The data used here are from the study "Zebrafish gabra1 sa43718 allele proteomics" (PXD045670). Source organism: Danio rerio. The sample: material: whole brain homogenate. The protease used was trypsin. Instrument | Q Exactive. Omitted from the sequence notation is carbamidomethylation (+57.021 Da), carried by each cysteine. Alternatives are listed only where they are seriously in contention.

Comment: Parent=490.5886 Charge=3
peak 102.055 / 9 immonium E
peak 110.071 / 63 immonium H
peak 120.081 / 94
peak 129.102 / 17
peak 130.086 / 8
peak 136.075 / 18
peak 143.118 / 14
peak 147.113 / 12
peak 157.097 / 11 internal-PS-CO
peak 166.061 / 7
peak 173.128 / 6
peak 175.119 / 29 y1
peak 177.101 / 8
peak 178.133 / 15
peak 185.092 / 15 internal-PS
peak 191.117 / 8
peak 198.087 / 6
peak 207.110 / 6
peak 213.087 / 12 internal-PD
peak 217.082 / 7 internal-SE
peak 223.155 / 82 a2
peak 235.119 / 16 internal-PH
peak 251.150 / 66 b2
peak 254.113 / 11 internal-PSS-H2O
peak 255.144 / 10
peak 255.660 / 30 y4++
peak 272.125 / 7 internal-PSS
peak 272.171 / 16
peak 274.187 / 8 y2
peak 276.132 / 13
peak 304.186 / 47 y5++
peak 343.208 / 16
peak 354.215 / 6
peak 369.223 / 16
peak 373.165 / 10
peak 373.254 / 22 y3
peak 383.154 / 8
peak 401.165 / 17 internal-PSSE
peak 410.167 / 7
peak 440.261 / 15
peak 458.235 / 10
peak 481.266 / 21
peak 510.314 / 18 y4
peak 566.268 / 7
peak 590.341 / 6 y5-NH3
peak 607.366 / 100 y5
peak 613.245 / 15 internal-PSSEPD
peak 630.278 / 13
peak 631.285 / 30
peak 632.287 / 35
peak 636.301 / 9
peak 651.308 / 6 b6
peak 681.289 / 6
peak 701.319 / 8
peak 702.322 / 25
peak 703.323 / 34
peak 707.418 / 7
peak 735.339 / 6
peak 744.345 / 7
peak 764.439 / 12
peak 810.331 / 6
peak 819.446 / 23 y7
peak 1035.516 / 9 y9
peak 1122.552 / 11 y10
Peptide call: HLPSSEPDPHVVR [confident, 99%]
Matched intensity: 53% | Backbone bonds with an ion: 9 of 12 | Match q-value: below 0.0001